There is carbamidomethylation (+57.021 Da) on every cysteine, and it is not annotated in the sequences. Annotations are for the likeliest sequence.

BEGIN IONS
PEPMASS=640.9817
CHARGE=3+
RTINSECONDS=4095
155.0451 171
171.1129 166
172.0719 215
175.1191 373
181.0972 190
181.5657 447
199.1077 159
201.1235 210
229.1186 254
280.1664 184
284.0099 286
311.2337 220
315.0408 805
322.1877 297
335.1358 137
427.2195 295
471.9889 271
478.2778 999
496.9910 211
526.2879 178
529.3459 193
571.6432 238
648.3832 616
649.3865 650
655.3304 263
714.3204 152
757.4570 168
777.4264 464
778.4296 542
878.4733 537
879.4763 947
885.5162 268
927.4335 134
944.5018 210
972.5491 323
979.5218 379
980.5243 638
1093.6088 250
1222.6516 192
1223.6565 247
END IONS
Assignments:
  175.12 y1
  529.35 y5
  757.46 y7
  885.52 y9
  972.55 y10
Peptide matches:
1. NEK[+42.0106]CNNFSGADLAALVR (fairly high, 85%)
2. [+42.0106]-NEKCNNFSGADLAALVR (very low, 5%)
Modifications: acetylation on K3; Chemical formula: C80H129N25O28S; Calculated monoisotopic mass: 1919.9160 Da; Precursor mass error: +3.8 ppm; Explained intensity: 10%; Cleavages seen: 5 of 16; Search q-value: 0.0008; From protein: Ribosome biogenesis ATPase RIX7 (RIX7, Q07844); Location: 733-749; Protein's organism: Saccharomyces cerevisiae; Neutral mass: 1919.923 Da; Stretches of unproven order: N1-F7, G9-A10, D11-L12, A13-V16

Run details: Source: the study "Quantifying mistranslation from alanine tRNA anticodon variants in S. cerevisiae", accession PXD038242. Organism(s): Saccharomyces cerevisiae. Recorded for this sample: material: cells; medium: medium lacking leucine and uracil. Proteins were digested with trypsin. Spectra were acquired by HCD fragmentation; the instrument was Orbitrap Eclipse.